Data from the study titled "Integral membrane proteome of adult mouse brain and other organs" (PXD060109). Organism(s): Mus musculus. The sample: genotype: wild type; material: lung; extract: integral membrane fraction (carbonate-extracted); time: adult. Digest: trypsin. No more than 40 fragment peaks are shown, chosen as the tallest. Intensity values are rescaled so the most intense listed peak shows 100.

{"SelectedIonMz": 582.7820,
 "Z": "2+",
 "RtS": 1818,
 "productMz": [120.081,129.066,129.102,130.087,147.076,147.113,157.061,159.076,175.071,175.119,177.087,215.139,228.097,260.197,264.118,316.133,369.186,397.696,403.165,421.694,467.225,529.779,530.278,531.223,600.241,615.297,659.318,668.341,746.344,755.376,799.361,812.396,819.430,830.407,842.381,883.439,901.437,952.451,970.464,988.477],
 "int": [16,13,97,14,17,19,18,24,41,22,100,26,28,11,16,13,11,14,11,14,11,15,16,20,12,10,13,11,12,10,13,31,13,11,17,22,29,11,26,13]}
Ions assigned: 159.076: y2-H2O, 177.087: y2, 215.139: a2, 264.118: y3, 316.133: int. PM(+15.99)A, 403.165: int. PM(+15.99)AS, 531.223: int. PM(+15.99)ASGA, 668.341: b6-H2O, 755.376: b7-H2O, 812.396: b8-H2O, 830.407: b8, 883.439: b9-H2O, 901.437: b9, 970.464: b10-H2O, 988.477: b10
Top candidate: ELKPM(+15.99)ASGASSA (probable)
Formula: C47H81N13O19S
Calculated mass: 1163.5492 Da
Matched intensity: 43%
Precursor neutral mass: 1163.549 Da